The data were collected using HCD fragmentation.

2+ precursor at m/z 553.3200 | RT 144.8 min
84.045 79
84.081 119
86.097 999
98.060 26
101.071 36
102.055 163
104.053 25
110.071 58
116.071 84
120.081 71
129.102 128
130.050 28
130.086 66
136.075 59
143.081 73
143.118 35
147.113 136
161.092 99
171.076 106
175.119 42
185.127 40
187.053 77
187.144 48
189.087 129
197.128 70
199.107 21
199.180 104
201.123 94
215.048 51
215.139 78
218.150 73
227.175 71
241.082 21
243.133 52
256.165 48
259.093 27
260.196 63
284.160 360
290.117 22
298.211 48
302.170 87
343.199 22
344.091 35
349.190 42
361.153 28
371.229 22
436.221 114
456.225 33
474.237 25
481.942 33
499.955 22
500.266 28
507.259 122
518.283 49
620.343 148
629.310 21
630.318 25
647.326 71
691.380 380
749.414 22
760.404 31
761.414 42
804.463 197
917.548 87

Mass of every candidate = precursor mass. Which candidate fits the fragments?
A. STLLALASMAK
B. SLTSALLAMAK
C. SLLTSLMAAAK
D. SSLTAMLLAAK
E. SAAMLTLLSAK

Final answer: A, STLLALASMAK. Matched b and y fragment ions: 11 for A, 6 for B, 4 for C, 2 for D and 4 for E.

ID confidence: confident
Ion assignments:
m/z 86.10: immonium L/I
m/z 691.38: y7
m/z 284.16: b3-H2O
m/z 804.46: y8
m/z 620.34: y6
m/z 147.11: y1
m/z 189.09: b2
m/z 129.10: y1-H2O
m/z 507.26: y5
m/z 84.08: immonium K-NH3
m/z 436.22: y4
m/z 171.08: b2-H2O
m/z 199.18: LL-CO internal
m/z 161.09: a2
m/z 201.12: y2-NH3
m/z 302.17: b3
m/z 917.55: y9
m/z 215.14: TL internal
m/z 218.15: y2
m/z 227.18: LL internal
m/z 197.13: TL-H2O internal
m/z 130.09: y1-NH3
m/z 256.17: ALA internal
m/z 298.21: LLA internal
m/z 187.14: TL-CO internal
m/z 349.19: y3
m/z 185.13: LA internal
m/z 361.15: ASMA internal
m/z 104.05: immonium M
m/z 290.12: ASM internal
m/z 343.20: ALAS internal